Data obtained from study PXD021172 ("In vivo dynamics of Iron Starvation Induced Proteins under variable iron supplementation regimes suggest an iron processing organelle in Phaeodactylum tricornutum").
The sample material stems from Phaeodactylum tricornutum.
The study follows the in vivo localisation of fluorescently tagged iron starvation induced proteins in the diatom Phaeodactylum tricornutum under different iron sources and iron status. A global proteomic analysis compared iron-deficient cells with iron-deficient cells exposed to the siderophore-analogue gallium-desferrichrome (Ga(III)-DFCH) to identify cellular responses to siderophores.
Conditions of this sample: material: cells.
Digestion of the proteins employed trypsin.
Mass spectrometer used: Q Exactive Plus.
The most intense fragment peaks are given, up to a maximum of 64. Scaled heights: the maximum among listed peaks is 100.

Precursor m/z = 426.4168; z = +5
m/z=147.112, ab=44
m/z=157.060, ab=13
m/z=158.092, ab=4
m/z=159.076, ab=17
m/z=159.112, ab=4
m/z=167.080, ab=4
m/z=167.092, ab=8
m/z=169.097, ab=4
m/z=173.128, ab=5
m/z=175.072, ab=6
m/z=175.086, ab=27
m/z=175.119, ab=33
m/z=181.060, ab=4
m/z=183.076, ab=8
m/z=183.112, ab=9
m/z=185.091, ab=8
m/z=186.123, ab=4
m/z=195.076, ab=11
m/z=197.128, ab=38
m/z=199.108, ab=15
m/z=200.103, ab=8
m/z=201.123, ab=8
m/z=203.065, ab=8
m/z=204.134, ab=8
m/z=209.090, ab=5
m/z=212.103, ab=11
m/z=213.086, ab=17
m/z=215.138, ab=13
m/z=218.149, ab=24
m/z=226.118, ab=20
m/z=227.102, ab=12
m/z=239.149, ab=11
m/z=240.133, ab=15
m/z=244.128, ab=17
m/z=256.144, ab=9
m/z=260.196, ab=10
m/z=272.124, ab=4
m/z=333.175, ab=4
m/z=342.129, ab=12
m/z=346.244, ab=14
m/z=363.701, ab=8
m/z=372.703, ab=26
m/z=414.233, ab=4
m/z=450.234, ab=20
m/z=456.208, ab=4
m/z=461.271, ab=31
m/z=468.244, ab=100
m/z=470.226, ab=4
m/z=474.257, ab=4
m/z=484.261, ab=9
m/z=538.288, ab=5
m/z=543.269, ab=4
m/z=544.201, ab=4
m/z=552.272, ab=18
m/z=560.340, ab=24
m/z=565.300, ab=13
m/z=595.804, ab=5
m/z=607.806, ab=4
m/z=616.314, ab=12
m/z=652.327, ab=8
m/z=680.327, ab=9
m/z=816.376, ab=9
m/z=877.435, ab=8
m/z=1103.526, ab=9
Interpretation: EIKDPDAQKPEDW(+15.99)VDKAK
Conf.: 40%
Observed mass: 2127.048 Da
Fragment matches: y1 147.11, DP-CO internal 185.09, PE-CO internal 199.11, AQ internal 200.10, y2-NH3 201.12, PE-H2O internal 209.09, DP internal 213.09, a2 215.14, y2 218.15, PE internal 227.10, KD internal 244.13, PED internal 342.13, y3 346.24, y6-H2O(2+) 372.70, VDKA internal 414.23, KDPD internal 456.21, y4 461.27, b4-H2O 468.24, KPED internal 470.23, y9-H2O(2+) 543.27, PEDW(+15.99) internal 544.20, y9(2+) 552.27, y5 560.34, b5-H2O 565.30, y10-NH3(2+) 607.81, y10(2+) 616.31, b6-H2O 680.33, y7 877.44, y9 1103.53